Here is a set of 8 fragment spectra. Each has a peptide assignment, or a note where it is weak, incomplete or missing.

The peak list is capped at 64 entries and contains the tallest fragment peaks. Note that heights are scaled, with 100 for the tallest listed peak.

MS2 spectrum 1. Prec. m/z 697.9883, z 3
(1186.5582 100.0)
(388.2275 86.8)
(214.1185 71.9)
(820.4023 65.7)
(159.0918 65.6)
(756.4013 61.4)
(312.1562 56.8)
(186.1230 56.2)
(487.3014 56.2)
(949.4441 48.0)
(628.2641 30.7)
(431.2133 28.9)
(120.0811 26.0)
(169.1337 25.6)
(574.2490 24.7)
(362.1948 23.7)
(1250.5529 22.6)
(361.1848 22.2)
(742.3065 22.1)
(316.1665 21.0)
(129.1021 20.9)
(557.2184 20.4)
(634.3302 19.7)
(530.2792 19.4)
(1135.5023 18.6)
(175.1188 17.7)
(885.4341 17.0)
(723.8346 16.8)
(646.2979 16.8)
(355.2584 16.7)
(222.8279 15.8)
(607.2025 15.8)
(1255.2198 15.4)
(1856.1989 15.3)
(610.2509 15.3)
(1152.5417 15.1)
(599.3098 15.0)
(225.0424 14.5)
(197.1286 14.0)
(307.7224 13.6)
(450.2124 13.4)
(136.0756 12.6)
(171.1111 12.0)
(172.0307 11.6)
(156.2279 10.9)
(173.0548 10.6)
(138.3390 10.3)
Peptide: DSSGNLAPVDWEDAM[+15.9949]VAAAR isolated at M+1 - 99%
Intensity explained: 61% | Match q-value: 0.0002 | Order taken from the database: D1-L6, P8-V9, D13-A14
Fragment annotation:
| m/z | ion |
|---|---|
| 159.0918 | immonium W |
| 175.1188 | y1 |
| 214.1185 | int(AAA) |
| 312.1562 | int(PVD) |
| 388.2275 | y4 |
| 487.3014 | y5 |
| 557.2184 | b6-NH3 |
| 574.2490 | b6 |
| 628.2641 | b7-NH3 |
| 634.3302 | y6 |
| 723.8346 | y13++ |
| 742.3065 | int(PVDWED) |
| 756.4013 | y8-CH4SO |
| 820.4023 | y8 |
| 949.4441 | y9 |
| 1135.5023 | y10 |
| 1186.5582 | y11-CH4SO |
| 1250.5529 | y11 |

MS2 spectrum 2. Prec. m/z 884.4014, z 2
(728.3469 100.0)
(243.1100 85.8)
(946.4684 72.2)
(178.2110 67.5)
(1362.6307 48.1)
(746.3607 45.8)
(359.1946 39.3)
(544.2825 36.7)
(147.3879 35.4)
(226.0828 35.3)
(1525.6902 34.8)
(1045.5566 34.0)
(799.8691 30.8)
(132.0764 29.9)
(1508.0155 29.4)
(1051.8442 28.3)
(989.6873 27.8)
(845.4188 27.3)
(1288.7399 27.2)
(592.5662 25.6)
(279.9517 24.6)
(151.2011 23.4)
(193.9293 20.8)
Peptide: NQYDSDVTVW[+15.9949]SPQGR - 75% or other - 25%
Fragment annotation:
| m/z | ion |
|---|---|
| 226.0828 | b2-NH3 |
| 243.1100 | b2 |
| 544.2825 | y5 |
| 728.3469 | y6-H2O |
| 746.3607 | y6 |
| 845.4188 | y7 |
| 946.4684 | y8 |
| 1045.5566 | y9 |
| 1362.6307 | y12 |
| 1525.6902 | y13 |

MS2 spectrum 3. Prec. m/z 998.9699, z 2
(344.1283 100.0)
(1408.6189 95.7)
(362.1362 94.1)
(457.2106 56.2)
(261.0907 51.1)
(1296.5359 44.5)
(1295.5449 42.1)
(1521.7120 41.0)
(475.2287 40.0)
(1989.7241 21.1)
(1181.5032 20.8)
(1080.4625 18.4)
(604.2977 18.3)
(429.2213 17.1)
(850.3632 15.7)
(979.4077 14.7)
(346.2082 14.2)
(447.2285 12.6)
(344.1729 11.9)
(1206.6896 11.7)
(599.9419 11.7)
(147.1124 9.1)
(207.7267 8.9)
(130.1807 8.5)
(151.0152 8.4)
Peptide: METIILNTTEMDEEQAK isolated at M+1 - 99%
Intensity explained: 82% | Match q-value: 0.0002 | Order taken from the database: M1-E2, M11-D12, Q15-A16
Fragment annotation:
| m/z | ion |
|---|---|
| 147.1124 | y1 |
| 261.0907 | b2 |
| 344.1283 | b3-H2O |
| 346.2082 | y3 |
| 362.1362 | b3 |
| 447.2285 | a4 |
| 457.2106 | b4-H2O |
| 475.2287 | b4 |
| 604.2977 | y5 |
| 850.3632 | y7 |
| 979.4077 | y8 |
| 1080.4625 | y9 |
| 1181.5032 | y10 |
| 1295.5449 | y11 |
| 1408.6189 | y12 |
| 1521.7120 | y13 |

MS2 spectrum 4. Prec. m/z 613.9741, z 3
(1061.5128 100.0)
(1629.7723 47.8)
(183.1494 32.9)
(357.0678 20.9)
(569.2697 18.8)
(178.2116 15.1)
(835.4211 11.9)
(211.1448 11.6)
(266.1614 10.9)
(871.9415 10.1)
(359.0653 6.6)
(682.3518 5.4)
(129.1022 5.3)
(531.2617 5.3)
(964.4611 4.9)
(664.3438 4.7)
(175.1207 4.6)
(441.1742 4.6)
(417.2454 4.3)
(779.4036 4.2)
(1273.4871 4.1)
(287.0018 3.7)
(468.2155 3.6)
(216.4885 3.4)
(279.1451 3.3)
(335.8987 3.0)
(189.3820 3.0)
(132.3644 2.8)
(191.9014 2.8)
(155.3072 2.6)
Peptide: PLTSDHKPESTTEIER - 90%
Intensity explained: 70% | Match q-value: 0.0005 | Order taken from the database: T3-K7, S10-E13, I14-E15
Fragment annotation:
| m/z | ion |
|---|---|
| 175.1207 | y1 |
| 183.1494 | a2 |
| 211.1448 | b2 |
| 266.1614 | int(HK) |
| 417.2454 | y3 |
| 441.1742 | int(TSDH) |
| 531.2617 | y9++ |
| 779.4036 | b7 |
| 835.4211 | y7 |
| 871.9415 | y15++ |
| 964.4611 | y8 |
| 1061.5128 | y9 |
| 1629.7723 | y14 |

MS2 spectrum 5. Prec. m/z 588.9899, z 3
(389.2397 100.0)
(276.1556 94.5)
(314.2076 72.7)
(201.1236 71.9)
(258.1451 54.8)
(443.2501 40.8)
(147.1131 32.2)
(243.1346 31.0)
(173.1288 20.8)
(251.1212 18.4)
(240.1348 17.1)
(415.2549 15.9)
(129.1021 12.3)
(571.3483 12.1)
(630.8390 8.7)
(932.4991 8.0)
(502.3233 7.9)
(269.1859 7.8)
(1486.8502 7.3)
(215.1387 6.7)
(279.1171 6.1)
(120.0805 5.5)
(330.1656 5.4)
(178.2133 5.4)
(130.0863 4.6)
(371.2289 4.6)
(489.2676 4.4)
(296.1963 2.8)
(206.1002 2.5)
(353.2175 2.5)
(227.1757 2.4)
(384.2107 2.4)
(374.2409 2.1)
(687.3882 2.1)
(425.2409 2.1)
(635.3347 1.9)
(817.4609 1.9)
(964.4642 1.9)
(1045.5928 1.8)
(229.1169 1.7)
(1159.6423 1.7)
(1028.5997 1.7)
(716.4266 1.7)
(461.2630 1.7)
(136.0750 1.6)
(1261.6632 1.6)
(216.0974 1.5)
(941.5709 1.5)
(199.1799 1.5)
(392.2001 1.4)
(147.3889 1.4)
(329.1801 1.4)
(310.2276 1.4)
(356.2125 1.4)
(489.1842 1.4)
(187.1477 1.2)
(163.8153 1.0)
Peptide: MFLLTNLSEVKN[+0.9840]NLK - 85% or other - 15%
Intensity explained: 16% | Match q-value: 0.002 | Order taken from the database: S8-E9, V10-K11, N13-L14
Fragment annotation:
| m/z | ion |
|---|---|
| 120.0805 | immonium F |
| 129.1021 | y1-H2O |
| 130.0863 | y1-NH3 |
| 147.1131 | y1 |
| 251.1212 | a2 |
| 279.1171 | b2 |
| 374.2409 | y3 |
| 392.2001 | b3 |
| 489.2676 | y4 |
| 630.8390 | y11++ |
| 687.3882 | y12++ |
| 716.4266 | y6 |
| 817.4609 | y14++ |
| 932.4991 | y8 |
| 1045.5928 | y9 |
| 1159.6423 | y10 |
| 1486.8502 | y13 |

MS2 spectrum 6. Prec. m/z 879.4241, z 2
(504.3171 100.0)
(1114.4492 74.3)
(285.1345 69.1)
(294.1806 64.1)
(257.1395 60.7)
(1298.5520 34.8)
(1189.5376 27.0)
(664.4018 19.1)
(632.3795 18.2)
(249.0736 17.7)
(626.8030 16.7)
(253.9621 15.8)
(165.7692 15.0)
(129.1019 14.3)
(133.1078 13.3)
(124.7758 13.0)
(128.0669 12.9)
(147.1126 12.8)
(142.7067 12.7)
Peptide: HFTVM[+15.9949]NYTDGAPLFK isolated at M+1 - 90%
Intensity explained: 55% | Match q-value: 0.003 | Order taken from the database: H1-F2, T3-D9, G10-A11, P12-L13
Fragment annotation:
| m/z | ion |
|---|---|
| 129.1019 | y1-H2O |
| 147.1126 | y1 |
| 257.1395 | a2 |
| 285.1345 | b2 |
| 294.1806 | y2 |
| 504.3171 | y4 |
| 632.3795 | y6 |

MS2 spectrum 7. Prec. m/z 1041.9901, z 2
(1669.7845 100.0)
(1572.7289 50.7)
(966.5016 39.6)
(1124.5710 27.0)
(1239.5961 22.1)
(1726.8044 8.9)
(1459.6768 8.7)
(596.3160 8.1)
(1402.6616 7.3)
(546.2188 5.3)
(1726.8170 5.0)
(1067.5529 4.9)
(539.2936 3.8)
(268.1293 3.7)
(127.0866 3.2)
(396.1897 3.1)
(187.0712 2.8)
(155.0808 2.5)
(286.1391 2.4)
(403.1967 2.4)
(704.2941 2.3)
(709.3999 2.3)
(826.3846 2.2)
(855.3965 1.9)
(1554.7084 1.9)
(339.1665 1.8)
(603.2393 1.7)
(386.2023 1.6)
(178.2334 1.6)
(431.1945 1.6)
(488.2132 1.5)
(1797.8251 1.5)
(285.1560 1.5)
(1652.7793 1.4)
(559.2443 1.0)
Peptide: EGVAGPP[+15.9949]GYDGTP[+15.9949]GSLGPP[+15.9949]GPR - 65% or other - 35%
Fragment annotation:
| m/z | ion |
|---|---|
| 127.0866 | int(GP-CO) |
| 155.0808 | int(GP) |
| 187.0712 | b2 |
| 268.1293 | b3-H2O |
| 285.1560 | int(GVAG) |
| 286.1391 | b3 |
| 339.1665 | b4-H2O |
| 396.1897 | b5-H2O |
| 431.1945 | int(PP[+15.9949]GY) |
| 539.2936 | y5 |
| 546.2188 | int(PP[+15.9949]GYD) |
| 596.3160 | y6 |
| 603.2393 | int(PP[+15.9949]GYDG) |
| 709.3999 | y7 |
| 855.3965 | y18-NH3++ |
| 966.5016 | y10 |
| 1067.5529 | y11 |
| 1124.5710 | y12 |
| 1239.5961 | y13 |
| 1402.6616 | y14 |
| 1459.6768 | y15 |
| 1554.7084 | y16-H2O |
| 1572.7289 | y16 |
| 1669.7845 | y17 |
| 1726.8044 | y18 |

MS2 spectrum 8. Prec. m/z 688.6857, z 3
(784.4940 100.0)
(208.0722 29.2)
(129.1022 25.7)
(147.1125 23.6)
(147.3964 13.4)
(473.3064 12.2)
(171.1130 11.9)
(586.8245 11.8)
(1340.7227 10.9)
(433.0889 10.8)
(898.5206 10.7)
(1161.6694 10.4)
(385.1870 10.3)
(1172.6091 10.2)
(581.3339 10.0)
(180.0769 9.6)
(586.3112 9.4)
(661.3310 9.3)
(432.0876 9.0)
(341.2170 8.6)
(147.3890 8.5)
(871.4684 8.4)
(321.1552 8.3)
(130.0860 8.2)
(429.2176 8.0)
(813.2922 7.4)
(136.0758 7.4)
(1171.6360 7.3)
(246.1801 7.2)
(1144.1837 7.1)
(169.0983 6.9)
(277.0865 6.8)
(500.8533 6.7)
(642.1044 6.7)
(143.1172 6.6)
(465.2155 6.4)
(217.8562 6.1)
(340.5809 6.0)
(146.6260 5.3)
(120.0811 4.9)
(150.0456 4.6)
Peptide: VATTLEM[+15.9949]EGSENPTLLNVK isolated at M+2 - 90%
Intensity explained: 48% | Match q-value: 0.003 | Order taken from the database: V1-A2, T3-E8, G9-E11, P13-L15, L16-N17
Fragment annotation:
| m/z | ion |
|---|---|
| 129.1022 | y1-H2O |
| 130.0860 | y1-NH3 |
| 143.1172 | a2 |
| 147.1125 | y1 |
| 171.1130 | b2 |
| 246.1801 | y2 |
| 277.0865 | int(EM[+15.9949]) |
| 341.2170 | int(LLN) |
| 473.3064 | y4 |
| 586.3112 | y11++ |
| 784.4940 | y7 |
| 898.5206 | y8 |
| 1171.6360 | y11 |

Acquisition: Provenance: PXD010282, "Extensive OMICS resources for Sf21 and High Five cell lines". The study's record names Spodoptera frugiperda and Trichoplusia ni. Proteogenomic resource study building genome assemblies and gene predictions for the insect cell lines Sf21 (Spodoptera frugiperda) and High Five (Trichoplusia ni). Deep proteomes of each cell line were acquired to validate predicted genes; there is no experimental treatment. The sample was digested using trypsin. The peak lists were processed by MaxQuant, which moves fragments of known charge to their 1+ m/z.